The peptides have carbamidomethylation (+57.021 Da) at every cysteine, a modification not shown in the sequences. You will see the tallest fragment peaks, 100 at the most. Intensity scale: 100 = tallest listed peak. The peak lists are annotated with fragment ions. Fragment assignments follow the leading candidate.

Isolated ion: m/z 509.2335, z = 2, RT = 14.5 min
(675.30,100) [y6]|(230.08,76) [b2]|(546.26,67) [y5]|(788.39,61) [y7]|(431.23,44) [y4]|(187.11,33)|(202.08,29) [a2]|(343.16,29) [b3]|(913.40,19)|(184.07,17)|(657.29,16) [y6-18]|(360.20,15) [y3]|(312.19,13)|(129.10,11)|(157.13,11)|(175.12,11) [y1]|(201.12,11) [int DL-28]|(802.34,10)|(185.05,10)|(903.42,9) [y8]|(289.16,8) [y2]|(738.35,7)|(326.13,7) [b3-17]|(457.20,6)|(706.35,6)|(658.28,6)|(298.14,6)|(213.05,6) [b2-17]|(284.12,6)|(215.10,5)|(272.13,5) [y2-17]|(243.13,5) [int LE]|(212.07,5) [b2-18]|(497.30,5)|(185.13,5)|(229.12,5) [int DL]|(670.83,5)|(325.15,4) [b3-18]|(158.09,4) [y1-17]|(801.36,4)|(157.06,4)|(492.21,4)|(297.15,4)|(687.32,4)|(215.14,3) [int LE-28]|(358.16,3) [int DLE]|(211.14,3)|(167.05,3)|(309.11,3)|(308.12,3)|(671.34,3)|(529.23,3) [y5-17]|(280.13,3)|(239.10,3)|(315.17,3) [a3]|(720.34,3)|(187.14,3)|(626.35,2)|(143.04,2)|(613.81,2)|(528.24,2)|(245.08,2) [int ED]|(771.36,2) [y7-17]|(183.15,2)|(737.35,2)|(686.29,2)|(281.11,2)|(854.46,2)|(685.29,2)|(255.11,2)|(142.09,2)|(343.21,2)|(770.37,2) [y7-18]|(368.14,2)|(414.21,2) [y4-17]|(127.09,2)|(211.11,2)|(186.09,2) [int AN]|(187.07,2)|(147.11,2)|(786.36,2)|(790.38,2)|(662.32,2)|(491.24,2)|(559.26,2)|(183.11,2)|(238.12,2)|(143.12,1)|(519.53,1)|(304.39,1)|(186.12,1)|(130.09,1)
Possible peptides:
1. NDLEDAANR (confident, 99%)
Chemical formula: C39H64N14O18
Bonds covered: 8 of 8
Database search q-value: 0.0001
From protein: transketolase (tkt-1, O17759)
Organism: Caenorhabditis elegans
Precursor neutral mass: 1016.452 Da
Stretches of unproven order: none

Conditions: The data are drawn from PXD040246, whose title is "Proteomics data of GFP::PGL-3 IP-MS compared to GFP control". Organism of origin: Caenorhabditis elegans. Sample conditions: material: embryos; treatment: heat stress (26 °C); extract: GFP-Trap immunoprecipitation. The proteins were cleaved with trypsin. MS instrument: Orbitrap Exploris 480 | fragmentation: HCD.